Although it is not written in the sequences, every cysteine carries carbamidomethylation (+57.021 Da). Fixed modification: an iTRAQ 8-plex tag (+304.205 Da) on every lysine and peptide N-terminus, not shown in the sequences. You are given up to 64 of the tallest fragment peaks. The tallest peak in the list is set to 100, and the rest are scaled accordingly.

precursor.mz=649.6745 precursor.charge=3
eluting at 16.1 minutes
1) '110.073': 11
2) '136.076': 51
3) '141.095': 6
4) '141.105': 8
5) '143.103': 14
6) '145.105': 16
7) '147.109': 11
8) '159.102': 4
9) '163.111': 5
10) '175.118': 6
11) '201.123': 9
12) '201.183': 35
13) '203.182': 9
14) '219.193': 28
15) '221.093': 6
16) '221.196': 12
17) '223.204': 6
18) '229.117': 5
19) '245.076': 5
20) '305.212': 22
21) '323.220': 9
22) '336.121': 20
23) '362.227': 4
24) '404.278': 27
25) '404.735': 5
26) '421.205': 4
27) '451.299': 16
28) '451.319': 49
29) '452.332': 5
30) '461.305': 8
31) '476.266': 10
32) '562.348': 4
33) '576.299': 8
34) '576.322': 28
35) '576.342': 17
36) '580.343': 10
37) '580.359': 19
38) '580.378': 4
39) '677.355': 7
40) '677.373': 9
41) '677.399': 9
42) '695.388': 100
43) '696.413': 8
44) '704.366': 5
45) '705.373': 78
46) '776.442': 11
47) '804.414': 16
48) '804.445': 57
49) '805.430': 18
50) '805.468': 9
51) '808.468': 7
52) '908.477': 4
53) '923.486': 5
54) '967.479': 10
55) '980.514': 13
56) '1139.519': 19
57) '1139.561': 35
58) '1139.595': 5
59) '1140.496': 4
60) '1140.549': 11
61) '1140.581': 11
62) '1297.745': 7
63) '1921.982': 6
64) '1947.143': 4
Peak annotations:
- y1, 451.319
- y2, 580.359
- y3, 695.388
- y4, 808.468
- y4 2+, 404.735
- y5, 923.486
- y6, 980.514
- b1, 404.278
- b2, 461.305
- b3, 576.322
- b4, 705.373
- b5, 804.445
- b8, 1139.561
- y2-H2O, 562.348
- y3-H2O, 677.373
- y9-H2O 2+, 677.355
- a5, 776.442
- int EV-CO, 201.123
- int YG, 221.093
- int EV, 229.117
- int DE, 245.076
- imm. Y, 136.076
- tag ion, 305.212
Candidate peptides: {"VGDEVYGDIN(deam)EK": 0.99}
Modifications: deamidation on N10 | Elemental formula: C71[13C]14H135N19[15N]2O30 | Monoisotopic mass: 1946.0094 Da | Matched intensity: 57% | Cleavages seen: 11 of 11 | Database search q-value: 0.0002

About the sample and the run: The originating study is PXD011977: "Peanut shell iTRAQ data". Organism(s): Arachis hypogaea. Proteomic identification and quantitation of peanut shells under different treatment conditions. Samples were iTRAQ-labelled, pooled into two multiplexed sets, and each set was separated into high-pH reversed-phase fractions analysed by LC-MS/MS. Sample details: run type: fraction series; material: shell; extract: high-pH reversed-phase peptide fraction; itraq channels: mixed treatment conditions. The proteins were cleaved with trypsin. Analysis was carried out on TripleTOF 5600.